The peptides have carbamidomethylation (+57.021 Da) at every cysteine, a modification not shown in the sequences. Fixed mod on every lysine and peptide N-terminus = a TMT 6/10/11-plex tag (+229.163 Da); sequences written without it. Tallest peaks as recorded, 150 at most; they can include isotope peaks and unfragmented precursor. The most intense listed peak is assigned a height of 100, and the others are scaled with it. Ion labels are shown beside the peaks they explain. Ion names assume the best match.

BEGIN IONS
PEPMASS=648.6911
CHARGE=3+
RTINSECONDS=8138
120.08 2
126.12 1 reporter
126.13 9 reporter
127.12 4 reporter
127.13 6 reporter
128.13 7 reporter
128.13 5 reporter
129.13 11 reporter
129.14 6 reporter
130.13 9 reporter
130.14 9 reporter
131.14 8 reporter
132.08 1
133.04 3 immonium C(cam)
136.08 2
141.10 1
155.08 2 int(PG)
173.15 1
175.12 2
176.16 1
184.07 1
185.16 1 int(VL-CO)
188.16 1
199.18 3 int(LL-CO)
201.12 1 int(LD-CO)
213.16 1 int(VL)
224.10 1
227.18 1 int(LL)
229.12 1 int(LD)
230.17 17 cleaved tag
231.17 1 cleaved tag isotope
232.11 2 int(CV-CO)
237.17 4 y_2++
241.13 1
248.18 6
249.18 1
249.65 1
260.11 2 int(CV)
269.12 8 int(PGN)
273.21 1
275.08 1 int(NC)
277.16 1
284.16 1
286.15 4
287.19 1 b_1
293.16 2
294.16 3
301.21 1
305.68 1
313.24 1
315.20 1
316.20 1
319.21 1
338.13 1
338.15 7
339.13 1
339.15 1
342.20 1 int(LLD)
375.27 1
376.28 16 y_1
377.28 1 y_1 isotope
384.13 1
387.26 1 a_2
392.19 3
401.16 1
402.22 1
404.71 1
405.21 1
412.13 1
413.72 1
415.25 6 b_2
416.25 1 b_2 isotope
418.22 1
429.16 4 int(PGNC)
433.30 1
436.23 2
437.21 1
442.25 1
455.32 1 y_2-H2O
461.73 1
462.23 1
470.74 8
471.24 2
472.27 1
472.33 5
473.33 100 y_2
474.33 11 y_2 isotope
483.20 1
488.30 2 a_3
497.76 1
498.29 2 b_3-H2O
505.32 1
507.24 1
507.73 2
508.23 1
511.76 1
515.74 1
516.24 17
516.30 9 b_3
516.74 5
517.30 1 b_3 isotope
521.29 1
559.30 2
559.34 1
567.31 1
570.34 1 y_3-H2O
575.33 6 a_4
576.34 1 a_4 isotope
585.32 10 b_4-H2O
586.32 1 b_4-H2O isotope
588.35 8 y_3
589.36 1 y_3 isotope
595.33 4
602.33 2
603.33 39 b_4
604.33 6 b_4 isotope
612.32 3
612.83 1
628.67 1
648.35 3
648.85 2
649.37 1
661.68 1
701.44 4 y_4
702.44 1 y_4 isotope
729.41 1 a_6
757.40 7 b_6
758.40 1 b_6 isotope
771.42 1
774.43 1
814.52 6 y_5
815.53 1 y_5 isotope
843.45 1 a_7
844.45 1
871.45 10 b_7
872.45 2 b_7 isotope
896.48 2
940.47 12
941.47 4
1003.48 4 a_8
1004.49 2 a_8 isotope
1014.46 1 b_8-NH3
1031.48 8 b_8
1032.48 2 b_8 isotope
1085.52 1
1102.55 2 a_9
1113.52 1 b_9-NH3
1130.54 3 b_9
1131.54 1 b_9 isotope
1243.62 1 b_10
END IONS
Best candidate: GQTSPGNCVLLDPK
Confidence: 0.99
Mass error: -1.9 ppm; Share of listed intensity explained: 74%; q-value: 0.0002; Protein's organism: Homo sapiens; Measured neutral mass: 1943.051 Da

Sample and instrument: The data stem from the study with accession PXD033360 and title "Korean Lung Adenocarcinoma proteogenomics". The sample under study is from Homo sapiens. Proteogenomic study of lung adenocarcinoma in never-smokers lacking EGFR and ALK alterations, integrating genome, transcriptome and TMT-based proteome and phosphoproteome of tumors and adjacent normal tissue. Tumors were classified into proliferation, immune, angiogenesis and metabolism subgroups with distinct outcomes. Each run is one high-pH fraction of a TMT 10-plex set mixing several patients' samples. Conditions of this sample: material: lung tissue; clinical group: never-smoker lung adenocarcinoma without EGFR or ALK alteration; extract: tryptic peptides, high-pH reversed-phase fraction, global proteome; fraction: 17. Cleavage enzyme: trypsin. These are HCD spectra acquired on Q Exactive.